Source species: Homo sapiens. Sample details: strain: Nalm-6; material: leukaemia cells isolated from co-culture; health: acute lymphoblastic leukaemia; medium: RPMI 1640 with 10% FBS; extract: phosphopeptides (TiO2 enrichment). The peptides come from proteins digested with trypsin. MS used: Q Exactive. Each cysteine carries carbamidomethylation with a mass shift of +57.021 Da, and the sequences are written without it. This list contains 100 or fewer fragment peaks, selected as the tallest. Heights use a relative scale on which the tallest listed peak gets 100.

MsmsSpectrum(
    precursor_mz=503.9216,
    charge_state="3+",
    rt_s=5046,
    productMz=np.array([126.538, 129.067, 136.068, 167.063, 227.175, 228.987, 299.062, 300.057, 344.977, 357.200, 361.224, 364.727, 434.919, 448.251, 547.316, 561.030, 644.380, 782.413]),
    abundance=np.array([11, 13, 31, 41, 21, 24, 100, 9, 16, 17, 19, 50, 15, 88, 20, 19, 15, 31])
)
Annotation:
- y3 +SVR, 361.224
- y4 +S, 448.251
- y5 +V, 547.316
- y6 +P, 644.380
- y7-H3PO4++, 357.200
Possible identities:
  QILIACS[+79.9663]PVSSVR	0.90
Modified residues: phosphorylation on S7
Molecular formula: C61H109N18O22PS
Theoretical neutral mass: 1508.7422 Da
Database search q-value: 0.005
Source protein: Deoxynucleotidyltransferase terminal-interacting protein 2 (DNTTIP2, Q5QJE6)
Position in protein: 111-123
Precursor neutral mass: 1508.743 Da